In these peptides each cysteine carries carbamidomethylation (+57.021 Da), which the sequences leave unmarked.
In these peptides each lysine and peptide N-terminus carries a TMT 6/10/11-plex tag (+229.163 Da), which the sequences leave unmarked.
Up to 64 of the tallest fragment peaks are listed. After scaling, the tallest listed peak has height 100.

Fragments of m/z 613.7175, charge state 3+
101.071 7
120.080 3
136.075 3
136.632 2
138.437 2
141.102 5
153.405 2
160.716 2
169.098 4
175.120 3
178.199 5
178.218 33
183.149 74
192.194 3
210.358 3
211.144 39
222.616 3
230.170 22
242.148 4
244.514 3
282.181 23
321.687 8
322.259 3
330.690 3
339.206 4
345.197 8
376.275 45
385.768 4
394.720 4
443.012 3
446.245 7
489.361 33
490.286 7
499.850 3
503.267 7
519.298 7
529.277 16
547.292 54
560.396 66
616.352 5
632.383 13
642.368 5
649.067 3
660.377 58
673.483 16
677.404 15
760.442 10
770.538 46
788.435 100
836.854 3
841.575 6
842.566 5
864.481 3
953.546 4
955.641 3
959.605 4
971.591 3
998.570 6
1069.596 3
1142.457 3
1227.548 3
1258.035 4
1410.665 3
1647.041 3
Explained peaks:
y1 376.28
y2 489.36
y3 560.40
y4 673.48
y5 770.54
y5(2+) 385.77
y6 841.58
b1 345.20
b2 446.25
b3 547.29
b4 660.38
b5 788.44
b7 998.57
b3-18 529.28
b4-18 642.37
a3 519.30
a4 632.38
a5 760.44
internal-AP-28 141.10
internal-AP 169.10
internal-PL-28 183.15
internal-PL 211.14
internal-LQ 242.15
internal-PLA 282.18
immonium Q 101.07
whole tag 230.17
Hits:
  DTTLQPLAPIALK, 99%
Modifications: only the fixed ones
Molecular formula: C79[13C]8H149N17[15N]2O23
Calculated mass: 1838.1283 Da
Precursor error: +1.3 ppm
Intensity explained: 80%
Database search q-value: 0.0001
From protein: Nascent polypeptide-associated complex subunit alpha, muscle-specific form (Naca, P70670)
Residues: 505-517
Protein's organism: Mus musculus
Precursor neutral mass: 1838.131 Da
Order taken from the database: P6-L7

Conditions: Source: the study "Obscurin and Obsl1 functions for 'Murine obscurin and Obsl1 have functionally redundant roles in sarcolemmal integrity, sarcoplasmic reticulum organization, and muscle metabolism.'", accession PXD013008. Organism: Mus musculus. Sample details: run type: fraction series; material: tibialis anterior muscle. The digest was prepared with trypsin. Acquired on LTQ Orbitrap Elite with HCD.